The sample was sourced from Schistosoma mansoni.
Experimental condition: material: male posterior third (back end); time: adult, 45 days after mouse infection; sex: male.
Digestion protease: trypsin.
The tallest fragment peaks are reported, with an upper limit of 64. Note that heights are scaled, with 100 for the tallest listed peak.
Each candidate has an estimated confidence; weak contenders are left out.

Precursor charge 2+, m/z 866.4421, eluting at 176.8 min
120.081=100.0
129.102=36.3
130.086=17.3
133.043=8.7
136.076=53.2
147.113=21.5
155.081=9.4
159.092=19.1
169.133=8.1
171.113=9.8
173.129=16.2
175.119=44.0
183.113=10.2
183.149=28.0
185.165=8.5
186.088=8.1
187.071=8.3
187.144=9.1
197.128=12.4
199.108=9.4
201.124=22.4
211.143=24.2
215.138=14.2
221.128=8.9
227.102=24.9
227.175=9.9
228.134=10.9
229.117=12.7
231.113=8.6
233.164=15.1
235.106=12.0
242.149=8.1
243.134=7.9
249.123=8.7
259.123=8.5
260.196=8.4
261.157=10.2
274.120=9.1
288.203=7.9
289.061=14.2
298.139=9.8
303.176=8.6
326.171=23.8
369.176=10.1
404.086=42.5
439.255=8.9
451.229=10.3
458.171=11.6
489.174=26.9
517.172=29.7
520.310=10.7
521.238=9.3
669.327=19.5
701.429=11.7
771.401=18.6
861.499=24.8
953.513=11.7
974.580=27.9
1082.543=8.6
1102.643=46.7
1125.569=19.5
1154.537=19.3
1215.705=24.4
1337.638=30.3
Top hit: C(triox)HDLLQIGQFLIQR
Assignment confidence: 85%
Formula: C75H122N22O23S | Theoretical neutral mass: 1730.8774 Da | Precursor mass error: -4.5 ppm | Share of listed intensity explained: 34% | Cleavages seen: 8 of 13 | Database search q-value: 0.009 | Measured neutral mass: 1730.870 Da | Order taken from the database: C1-H2, G8-I12
Peak annotations:
y1 +R	175.119
y2 +Q	303.176
y7	861.499
y8 +I	974.580
y9 +Q	1102.643
y10 +L	1215.705
b2 +C(triox)H	289.061
b3 +D	404.086
b4 +L	517.172
a4	489.174
F immonium	120.081